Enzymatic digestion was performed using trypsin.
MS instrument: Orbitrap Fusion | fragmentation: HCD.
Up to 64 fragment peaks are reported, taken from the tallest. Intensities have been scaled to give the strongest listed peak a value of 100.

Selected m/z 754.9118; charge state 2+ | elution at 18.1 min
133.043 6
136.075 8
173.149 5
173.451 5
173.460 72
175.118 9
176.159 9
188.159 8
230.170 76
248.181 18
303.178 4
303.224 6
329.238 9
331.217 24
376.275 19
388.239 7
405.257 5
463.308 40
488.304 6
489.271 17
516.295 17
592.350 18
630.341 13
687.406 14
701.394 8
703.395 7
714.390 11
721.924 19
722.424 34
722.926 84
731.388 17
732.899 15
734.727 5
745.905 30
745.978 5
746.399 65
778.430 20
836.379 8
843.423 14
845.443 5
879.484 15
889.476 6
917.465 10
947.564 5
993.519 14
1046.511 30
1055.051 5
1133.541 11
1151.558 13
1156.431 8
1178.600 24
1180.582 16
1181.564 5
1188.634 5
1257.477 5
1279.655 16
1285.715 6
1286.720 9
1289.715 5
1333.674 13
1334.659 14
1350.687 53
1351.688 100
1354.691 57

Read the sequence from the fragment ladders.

The precursor ion (m/z 754.9118, charge 2+) has a neutral mass of 1507.809 Da.

y series from the C-terminal end, starting value H2O + H+ (19.018):
y1 376.275: +357.257 = K(+229.16)
y2 463.308: +87.033 = S
y3 592.350: +129.042 = E
y4 778.430: +186.080 = W
y5 879.484: +101.054 = T
y6 993.519: +114.035 = N
y8 1178.600: +185.081 = a gap consistent with A + N, or G + Q
Subtract the last y ion from the whole peptide (MH+): 330.22 = T with the terminal +229.16

b ladder, starting at 1.007 for a proton, read from the N-terminus:
b1 331.217: +330.210 = T with the terminal +229.16
b2 388.239: +57.022 = G
b3 516.295: +128.056 = Q
b4 630.341: +114.046 = N
b5 731.388: +101.047 = T
b6 917.465: +186.077 = W
b7 1046.511: +129.046 = E
b8 1133.541: +87.030 = S
From the last b ion up to MH+ less water: 357.26 = K(+229.16)

So the match is (+229.16)-TGQNTWESK(+229.16), and its mass works out to 1507.804 Da.

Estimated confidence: confident, 99%
Ion assignments: 230.170 tag ion, 746.399 prec-NH3^2, 463.308 y2, 745.905 prec-H2O^2, 1046.511 b7, 1178.600 y8, 331.217 b1, 778.430 y4, 376.275 y1, 592.350 y3, 516.295 b3, 731.388 b5, 879.484 y5, 993.519 y6, 630.341 b4, 1133.541 b8, 917.465 b6, 703.395 a5, 388.239 b2, 889.476 a6, 303.224 a1, 488.304 a3
Likely also present: (+229.16)-VC(+57.02)PQEYTC(+57.02)C(+57.02)SSETEQR/3 at m/z 754.99, with 175.118 y1, 303.178 y2, 489.271 b2, 836.379 y7, 843.423 b5, 1156.431 y9, 1257.477 y10